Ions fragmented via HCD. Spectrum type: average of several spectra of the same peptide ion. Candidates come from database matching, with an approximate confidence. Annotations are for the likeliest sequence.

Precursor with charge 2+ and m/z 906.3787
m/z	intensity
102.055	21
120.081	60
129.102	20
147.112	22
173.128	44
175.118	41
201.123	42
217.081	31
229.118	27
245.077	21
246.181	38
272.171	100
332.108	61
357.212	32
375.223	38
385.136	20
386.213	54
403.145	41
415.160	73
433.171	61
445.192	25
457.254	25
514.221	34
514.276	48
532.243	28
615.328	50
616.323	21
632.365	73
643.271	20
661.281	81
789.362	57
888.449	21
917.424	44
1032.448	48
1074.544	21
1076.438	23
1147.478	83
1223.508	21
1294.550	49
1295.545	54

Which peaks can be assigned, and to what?
102.055: E immonium
120.081: F immonium
173.128: a2
175.118: y1
201.123: b2
272.171: y2
332.108: internal SED
386.213: y3
403.145: internal SEDA
445.192: b4
457.254: y4
514.276: y5
615.328: y6
616.323: y6 13C

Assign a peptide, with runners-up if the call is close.
LSEDAFDDQ(+15.99)C(+57.02)TGANPR (0.99)

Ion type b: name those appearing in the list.
b2 and b4.

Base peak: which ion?
mz=272.171; ion=y2; description=the last 2 residues (PR), charge 1+

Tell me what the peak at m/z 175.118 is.
That's y1 at m/z 175.118, in other words the last residue (R), charge 1+.